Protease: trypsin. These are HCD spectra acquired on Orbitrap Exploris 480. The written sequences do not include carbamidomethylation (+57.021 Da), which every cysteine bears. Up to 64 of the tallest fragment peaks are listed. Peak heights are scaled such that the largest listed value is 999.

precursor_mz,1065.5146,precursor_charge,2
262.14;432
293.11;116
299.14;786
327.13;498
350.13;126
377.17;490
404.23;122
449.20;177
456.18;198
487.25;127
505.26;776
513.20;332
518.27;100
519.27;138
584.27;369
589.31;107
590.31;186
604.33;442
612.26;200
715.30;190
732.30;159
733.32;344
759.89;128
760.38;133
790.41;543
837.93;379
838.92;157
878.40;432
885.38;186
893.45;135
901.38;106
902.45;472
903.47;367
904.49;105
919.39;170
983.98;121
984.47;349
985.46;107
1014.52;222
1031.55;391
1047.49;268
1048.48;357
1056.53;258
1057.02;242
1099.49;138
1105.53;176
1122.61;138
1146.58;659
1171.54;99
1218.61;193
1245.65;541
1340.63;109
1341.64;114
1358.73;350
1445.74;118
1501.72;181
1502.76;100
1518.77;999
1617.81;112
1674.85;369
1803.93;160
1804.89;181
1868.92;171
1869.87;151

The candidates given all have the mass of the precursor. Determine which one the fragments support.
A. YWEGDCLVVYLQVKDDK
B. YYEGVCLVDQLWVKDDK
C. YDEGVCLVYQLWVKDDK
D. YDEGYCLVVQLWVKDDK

Result: B, YYEGVCLVDQLWVKDDK.

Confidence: very strong, 99%
Annotated peaks:
m/z 262.14: y2
m/z 377.17: y3
m/z 505.26: y4
m/z 604.33: y5
m/z 790.41: y6
m/z 1031.55: y8
m/z 1146.58: y9
m/z 1245.65: y10
m/z 1358.73: y11
m/z 1518.77: y12
m/z 759.89: y12++
m/z 1674.85: y14
m/z 837.93: y14++
m/z 902.45: y15++
m/z 983.98: y16++
m/z 327.13: b2
m/z 456.18: b3
m/z 513.20: b4
m/z 612.26: b5
m/z 885.38: b7
m/z 1099.49: b9
m/z 487.25: y4-H2O
m/z 1014.52: y8-NH3
m/z 1501.72: y12-NH3
m/z 893.45: y15-H2O++
m/z 299.14: a2
m/z 584.27: a5
m/z 293.11: int(YE)
m/z 350.13: int(YEG)
m/z 449.20: int(YEGV)
m/z 760.38: y12++ isotope